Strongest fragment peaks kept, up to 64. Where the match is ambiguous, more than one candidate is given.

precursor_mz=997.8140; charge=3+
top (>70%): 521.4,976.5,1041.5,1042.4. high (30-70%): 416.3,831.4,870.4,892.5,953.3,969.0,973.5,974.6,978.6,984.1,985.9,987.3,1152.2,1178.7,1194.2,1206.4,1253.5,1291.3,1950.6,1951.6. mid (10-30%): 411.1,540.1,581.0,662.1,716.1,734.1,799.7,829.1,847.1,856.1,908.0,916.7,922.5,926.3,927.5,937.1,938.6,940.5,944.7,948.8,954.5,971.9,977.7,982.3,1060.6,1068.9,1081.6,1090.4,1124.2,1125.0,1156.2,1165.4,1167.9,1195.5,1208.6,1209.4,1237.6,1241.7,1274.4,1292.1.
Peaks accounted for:
831.4 y6
416.3 y6^2
944.7 y7 +L
1041.5 y8 +P
521.4 y8^2
1237.6 y10 +PV
971.9 y16^2
1068.9 y18^2 +PP
1194.2 y21^2 +GPP
1291.3 y23^2 +PP
411.1 b1 +[+229.1629]-T[+79.9663]
662.1 b4 +PPG
953.3 b7 +PPP
1950.6 b16
1178.7 b20^2
829.1 b14-98^2
734.1 y5 or y12^2
856.1 b6 or y14^2
926.3 b15^2 or y7-18
1165.4 b9 or y20^2
1042.4 y8+i
1951.6 b16+i
Match: [+229.1629]-T[+79.9663]PPGPPPPDDDEDDPVPLPVSGDK[+229.1629], probability 0.99
Modifications: a TMT 6/10/11-plex tag on the N-terminus, phosphorylation on T1 and a TMT 6/10/11-plex tag on K24; Chemical formula: C123[13C]8H202N27[15N]2O48P; Theoretical neutral mass: 2990.4204 Da; Mass error: -0.1 ppm; Explained intensity: 40%; Taxon: Homo sapiens

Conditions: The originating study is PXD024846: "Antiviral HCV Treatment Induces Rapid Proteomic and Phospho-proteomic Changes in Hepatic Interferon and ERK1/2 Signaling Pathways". Material from Homo sapiens was analysed. The sample: material: liver biopsy; clinical group: chronic hepatitis C virus infection; treatment: before and after direct-acting antiviral therapy mixed in TMT plex. Analysis was carried out on Orbitrap Fusion. Fragments were measured at unit resolution, so match them within 0.5 m/z.